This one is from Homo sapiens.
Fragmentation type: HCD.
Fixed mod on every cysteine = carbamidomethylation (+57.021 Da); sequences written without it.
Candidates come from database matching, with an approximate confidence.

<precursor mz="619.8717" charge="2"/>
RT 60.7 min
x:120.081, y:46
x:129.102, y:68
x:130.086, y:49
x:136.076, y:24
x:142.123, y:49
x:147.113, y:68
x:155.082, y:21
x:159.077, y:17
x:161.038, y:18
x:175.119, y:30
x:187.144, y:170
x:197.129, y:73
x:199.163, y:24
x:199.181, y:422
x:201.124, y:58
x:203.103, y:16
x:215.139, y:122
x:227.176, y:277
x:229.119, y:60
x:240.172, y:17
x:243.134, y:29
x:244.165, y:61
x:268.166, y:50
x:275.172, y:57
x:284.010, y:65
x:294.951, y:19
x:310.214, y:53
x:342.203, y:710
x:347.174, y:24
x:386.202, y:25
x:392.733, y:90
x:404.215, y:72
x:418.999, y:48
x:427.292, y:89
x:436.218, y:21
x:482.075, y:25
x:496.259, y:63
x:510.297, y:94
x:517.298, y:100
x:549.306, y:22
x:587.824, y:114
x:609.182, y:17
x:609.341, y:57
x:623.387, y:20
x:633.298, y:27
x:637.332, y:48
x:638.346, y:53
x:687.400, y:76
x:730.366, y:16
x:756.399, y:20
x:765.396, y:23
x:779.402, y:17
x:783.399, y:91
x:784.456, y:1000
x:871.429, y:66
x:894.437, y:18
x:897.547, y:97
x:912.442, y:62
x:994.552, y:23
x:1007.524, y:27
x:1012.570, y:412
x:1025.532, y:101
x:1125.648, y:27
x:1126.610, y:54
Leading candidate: LLDLPGIIEGAK
ID confidence: secure, 99%
PTMs: none | Molecular formula: C57H99N13O17 | Calculated mass: 1237.7282 Da | Precursor error: +0.5 ppm | Explained intensity: 67% | Cleavages seen: 9 of 11 | Protein match: Developmentally-regulated GTP-binding protein 1 (DRG1, Q9Y295) | Species: Homo sapiens | Precursor neutral mass: 1237.729 Da
Interpreted peaks: {"129.102": "y1-18", "130.086": "y1-17", "147.113": "y1", "155.082": "int(PG)", "199.181": "a2", "201.124": "y2-17", "215.139": "int(IE-28)", "227.176": "b2", "229.119": "int(LD)", "243.134": "int(IE)", "268.166": "int(LPG)", "275.172": "y3", "342.203": "b3", "386.202": "y4-18", "392.733": "y8^2+", "404.215": "y4", "517.298": "y5", "687.400": "y7", "784.456": "y8", "897.547": "y9", "994.552": "y10-18", "1012.570": "y10", "1125.648": "y11"}